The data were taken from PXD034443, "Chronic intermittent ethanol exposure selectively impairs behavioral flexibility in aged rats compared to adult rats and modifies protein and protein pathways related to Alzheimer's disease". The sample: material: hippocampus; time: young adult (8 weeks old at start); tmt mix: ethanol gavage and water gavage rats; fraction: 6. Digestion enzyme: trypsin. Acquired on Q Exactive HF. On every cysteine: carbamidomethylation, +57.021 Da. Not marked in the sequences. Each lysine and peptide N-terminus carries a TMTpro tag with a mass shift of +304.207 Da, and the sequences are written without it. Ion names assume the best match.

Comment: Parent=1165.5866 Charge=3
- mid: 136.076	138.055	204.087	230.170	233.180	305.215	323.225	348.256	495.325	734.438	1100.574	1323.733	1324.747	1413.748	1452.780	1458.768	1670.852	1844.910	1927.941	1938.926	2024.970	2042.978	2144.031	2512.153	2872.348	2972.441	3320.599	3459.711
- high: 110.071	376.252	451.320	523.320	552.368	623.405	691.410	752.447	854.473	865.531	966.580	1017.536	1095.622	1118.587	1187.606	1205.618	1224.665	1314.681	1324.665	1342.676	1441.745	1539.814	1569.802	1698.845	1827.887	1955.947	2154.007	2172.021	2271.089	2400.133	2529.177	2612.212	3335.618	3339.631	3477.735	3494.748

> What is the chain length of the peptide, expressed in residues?
Residues: 25.

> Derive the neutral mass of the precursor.
3493.738 Da, calculated as (m/z − 1.00728) × 3.

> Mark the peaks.
1342.676 (b9), 752.447 (y4), 1441.745 (b10), 1827.887 (b13), 1569.802 (b11), 3494.748 (parent), 523.320 (b2), 854.473 (b5), 110.071 (H immonium), 1205.618 (b8), 623.405 (y3), 2172.021 (b16), 1698.845 (b12), 1955.947 (b14), 451.320 (y1), 1324.665 (b9-18), 552.368 (y2), 1187.606 (b8-18), 1224.665 (y8), 966.580 (y6), 1314.681 (a9), 2154.007 (b16-18), 376.252 (b1), 1017.536 (b6), 2271.089 (b17), 691.410 (b4), 865.531 (y5), 1118.587 (b7), 2400.133 (b18), 1095.622 (y7), 2612.212 (b20-18), 2529.177 (b19), 1539.814 (y11), 136.076 (Y immonium), 2042.978 (b15), 2024.970 (b15-18), 1413.748 (a10), 305.215 (whole tag), 1100.574 (b7-18), 2972.441 (y23), 2872.348 (b22), 1324.747 (y9+i), 2144.031 (a16), 1452.780 (y10), 1323.733 (y9), 1670.852 (a12), 348.256 (a1), 495.325 (a2), 734.438 (y4-18), 1927.941 (a14), 1938.926 (b14-17), 2512.153 (b19-17)

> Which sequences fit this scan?
AFPAYYTSHVQEEQSEVEETIEATK
Conf.: very high, 99%

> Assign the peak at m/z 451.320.
m/z 451.320 is labelled y1, which refers to the last residue (K), charge 1+.

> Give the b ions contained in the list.
b1, b2, b4, b5, b6, b7, b8, b9, b10, b11, b12, b13, b14, b15, b16, b17, b18, b19 and b22.

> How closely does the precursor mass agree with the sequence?
Calculation gives m/z 1165.5868, hence an error of -0.2 ppm.